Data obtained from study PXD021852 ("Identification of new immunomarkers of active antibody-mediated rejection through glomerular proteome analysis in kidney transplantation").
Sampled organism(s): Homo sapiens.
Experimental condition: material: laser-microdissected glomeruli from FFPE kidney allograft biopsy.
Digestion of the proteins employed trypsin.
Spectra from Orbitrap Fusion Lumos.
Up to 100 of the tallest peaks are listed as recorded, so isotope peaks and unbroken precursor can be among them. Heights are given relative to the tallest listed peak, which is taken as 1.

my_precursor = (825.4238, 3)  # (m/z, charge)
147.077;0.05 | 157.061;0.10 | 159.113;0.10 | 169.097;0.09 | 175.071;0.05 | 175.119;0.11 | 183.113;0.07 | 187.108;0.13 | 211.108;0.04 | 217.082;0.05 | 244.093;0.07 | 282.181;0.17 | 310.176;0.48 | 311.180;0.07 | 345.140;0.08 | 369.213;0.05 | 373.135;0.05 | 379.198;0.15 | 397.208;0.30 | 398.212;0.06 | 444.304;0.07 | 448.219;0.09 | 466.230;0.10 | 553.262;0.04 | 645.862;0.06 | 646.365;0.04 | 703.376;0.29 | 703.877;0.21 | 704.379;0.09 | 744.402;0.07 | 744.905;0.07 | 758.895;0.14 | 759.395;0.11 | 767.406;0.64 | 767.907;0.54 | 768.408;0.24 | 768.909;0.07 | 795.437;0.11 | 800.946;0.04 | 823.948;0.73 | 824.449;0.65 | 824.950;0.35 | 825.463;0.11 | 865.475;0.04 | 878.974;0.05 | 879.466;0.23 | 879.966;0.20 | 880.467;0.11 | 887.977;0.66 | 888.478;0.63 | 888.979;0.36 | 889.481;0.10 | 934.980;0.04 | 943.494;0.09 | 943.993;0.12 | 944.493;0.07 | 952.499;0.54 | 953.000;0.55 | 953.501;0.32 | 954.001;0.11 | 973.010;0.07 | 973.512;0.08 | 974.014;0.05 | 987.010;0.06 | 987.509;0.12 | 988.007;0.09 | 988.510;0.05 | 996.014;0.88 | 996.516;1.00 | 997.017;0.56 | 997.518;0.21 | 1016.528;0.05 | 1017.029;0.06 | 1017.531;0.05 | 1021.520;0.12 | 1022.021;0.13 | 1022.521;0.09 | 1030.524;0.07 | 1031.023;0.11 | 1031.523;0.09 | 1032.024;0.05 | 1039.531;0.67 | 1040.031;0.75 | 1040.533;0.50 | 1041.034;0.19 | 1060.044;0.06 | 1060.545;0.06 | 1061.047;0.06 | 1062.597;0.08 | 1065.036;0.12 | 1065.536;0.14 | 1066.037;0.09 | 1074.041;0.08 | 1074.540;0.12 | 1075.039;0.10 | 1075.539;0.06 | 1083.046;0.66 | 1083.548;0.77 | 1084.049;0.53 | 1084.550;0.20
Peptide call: QVVSSSEQLQSC[+71.0371]QAEIIELRR
Conf.: 0.70
Measured neutral mass: 2473.250 Da
Fragment ions: 175.119 y1, 211.108 b2-NH3, 310.176 b3-NH3, 311.180 b3-NH3 M+1, 345.140 int(SEQ), 397.208 b4-NH3, 398.212 b4-NH3 M+1, 444.304 y3, 758.895 y12^2+, 759.395 y12^2+ M+1, 879.466 y14^2+, 879.966 y14^2+ M+1, 880.467 y14^2+ M+2, 934.980 y15-H2O^2+, 943.993 y15^2+, 944.493 y15^2+ M+1, 987.509 y16^2+, 988.007 y16^2+ M+1, 988.510 y16^2+ M+2, 1031.023 y17^2+, 1031.523 y17^2+ M+1, 1032.024 y17^2+ M+2, 1074.540 y18^2+, 1075.039 y18^2+ M+1, 1075.539 y18^2+ M+2